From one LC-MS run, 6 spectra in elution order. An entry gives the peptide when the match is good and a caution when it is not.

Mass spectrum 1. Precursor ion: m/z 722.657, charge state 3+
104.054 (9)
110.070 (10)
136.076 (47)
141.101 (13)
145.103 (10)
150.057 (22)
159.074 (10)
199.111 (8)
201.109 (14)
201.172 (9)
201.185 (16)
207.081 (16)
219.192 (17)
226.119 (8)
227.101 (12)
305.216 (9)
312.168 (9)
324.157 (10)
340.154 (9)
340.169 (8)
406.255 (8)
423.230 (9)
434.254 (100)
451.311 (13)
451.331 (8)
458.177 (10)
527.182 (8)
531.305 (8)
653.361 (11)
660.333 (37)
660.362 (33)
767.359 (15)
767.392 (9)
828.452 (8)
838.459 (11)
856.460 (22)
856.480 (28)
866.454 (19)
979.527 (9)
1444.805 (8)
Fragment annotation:
y1 +M: 150.057
y2 +G: 207.081
b1 +(+304.21)-E: 434.254
b2 +P: 531.305
b3 +E: 660.362
b5 +PV: 856.480
b5-H2O: 838.459
a1: 406.255
internal-PAG: 226.119
internal-PE: 227.101
internal-PEP: 324.157
imm. M: 104.054
imm. Y: 136.076
intact tag: 305.216
Proposed peptide: (+304.21)-EPEPVPAGNPMDNSGYGM, 90%

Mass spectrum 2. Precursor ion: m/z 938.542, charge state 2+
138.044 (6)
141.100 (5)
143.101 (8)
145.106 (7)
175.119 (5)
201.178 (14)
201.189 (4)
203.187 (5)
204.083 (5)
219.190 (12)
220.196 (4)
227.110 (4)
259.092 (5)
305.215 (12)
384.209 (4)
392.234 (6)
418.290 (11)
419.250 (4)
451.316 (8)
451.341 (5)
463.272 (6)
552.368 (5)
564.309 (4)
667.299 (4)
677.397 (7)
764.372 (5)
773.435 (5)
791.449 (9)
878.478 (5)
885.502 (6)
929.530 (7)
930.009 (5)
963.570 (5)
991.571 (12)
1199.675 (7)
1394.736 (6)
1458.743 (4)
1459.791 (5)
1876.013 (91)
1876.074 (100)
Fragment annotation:
y1 +K(+304.21): 451.316
y2 +T: 552.368
y5 +FGE: 885.502
y8 +NSI: 1199.675
b5: 791.449
b6 +S: 878.478
b7 +I: 991.571
b5-H2O: 773.435
a7: 963.570
precursor-H2O(2+): 929.530
precursor-NH3(2+): 930.009
Proposed peptide: (+304.21)-SATINSIFGETK(+304.21), 99%

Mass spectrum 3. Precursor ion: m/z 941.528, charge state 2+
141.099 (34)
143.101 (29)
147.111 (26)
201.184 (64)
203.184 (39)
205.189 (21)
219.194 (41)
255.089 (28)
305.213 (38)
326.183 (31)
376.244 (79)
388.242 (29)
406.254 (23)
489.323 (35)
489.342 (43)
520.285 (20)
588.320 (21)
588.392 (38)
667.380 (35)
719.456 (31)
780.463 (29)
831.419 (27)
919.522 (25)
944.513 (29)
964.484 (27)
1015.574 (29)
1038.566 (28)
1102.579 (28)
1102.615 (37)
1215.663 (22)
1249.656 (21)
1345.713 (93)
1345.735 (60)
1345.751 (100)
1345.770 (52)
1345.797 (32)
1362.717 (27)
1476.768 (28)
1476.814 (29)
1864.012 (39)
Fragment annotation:
y6: 588.320
y9 +SGV: 831.419
y10 +L: 944.513
y12 +SA: 1102.579
y13 +L: 1215.663
y14 +F: 1362.717
y15 +N: 1476.768
b1 +(+304.21)-T: 406.254
b3 +NF: 667.380
b4 +L: 780.463
y3-NH3: 326.183
y14-NH3: 1345.713
intact tag: 305.213
Proposed peptide: (+304.21)-TNFLSALSGVGSTPAR, 90%

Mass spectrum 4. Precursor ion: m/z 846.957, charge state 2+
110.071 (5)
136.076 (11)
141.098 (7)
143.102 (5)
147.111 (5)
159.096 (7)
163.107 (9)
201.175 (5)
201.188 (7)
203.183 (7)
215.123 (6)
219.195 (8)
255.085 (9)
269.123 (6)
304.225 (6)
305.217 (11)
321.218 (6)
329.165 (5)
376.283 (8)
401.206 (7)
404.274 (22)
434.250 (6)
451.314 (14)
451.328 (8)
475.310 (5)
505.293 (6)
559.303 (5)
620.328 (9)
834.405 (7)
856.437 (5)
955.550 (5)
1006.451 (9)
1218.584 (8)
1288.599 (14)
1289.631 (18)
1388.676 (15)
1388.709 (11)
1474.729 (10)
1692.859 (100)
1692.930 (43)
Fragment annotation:
y8: 856.437
y12: 1218.584
y13 +A: 1289.631
b1 +(+304.21)-V: 404.274
b2 +A: 475.310
a1: 376.283
imm. Y: 136.076
Proposed peptide: (+304.21)-VAGAFSYISFGGGR, 60%

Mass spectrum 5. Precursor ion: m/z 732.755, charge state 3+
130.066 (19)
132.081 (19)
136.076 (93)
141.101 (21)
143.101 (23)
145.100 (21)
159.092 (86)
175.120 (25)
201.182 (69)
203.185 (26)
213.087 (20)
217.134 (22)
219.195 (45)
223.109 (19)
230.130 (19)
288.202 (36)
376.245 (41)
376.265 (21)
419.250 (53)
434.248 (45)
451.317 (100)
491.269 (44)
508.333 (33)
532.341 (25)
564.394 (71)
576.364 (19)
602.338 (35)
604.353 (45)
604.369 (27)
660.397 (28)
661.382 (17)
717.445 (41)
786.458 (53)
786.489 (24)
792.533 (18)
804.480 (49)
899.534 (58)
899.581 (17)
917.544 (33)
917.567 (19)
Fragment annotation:
y1 +K(+304.21): 451.317
y2 +I: 564.394
b1 +(+304.21)-E: 434.248
b2 +G: 491.269
b3 +I: 604.353
b4 +L: 717.445
b5 +S: 804.480
b6 +I: 917.567
b5-H2O: 786.458
b6-H2O: 899.534
a3: 576.364
imm. W: 159.092
Proposed peptide: (+304.21)-EGILSIWETADIIK(+304.21), 99%

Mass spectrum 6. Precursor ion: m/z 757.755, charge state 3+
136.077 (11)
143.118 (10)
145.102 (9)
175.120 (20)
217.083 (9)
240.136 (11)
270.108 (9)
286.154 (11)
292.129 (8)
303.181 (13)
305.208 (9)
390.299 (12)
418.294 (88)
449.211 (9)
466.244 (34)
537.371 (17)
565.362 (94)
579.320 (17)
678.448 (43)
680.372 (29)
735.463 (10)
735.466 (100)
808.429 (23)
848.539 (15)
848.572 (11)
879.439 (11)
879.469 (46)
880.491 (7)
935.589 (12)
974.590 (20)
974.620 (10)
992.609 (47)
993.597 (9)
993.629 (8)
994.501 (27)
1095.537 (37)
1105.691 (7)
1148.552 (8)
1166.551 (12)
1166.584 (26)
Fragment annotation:
y1 +R: 175.120
y2 +Q: 303.181
y3 +Y: 466.244
y4 +L: 579.320
y5 +T: 680.372
y6 +Q: 808.429
y7 +A: 879.469
y8 +D: 994.501
y9 +T: 1095.537
y10 +A: 1166.584
b1 +(+304.21)-L: 418.294
b2 +F: 565.362
b3 +I: 678.448
b4 +G: 735.466
b5 +L: 848.539
b6 +S: 935.589
b7 +G: 992.609
b8 +L: 1105.691
y2-NH3: 286.154
y3-NH3: 449.211
y10-H2O: 1148.552
b7-H2O: 974.590
a1: 390.299
a2: 537.371
internal-TD: 217.083
internal-YQ: 292.129
imm. Y: 136.077
Proposed peptide: (+304.21)-LFIGLSGLATDAQTLYQR, 99%

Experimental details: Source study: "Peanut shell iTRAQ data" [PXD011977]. Organism(s): Arachis hypogaea. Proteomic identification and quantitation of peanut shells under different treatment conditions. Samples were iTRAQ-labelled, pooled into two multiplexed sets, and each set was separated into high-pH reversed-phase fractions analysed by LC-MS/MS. The sample: run type: fraction series; material: shell; extract: high-pH reversed-phase peptide fraction; itraq channels: mixed treatment conditions. The sample was digested using trypsin. Instrument: TripleTOF 5600.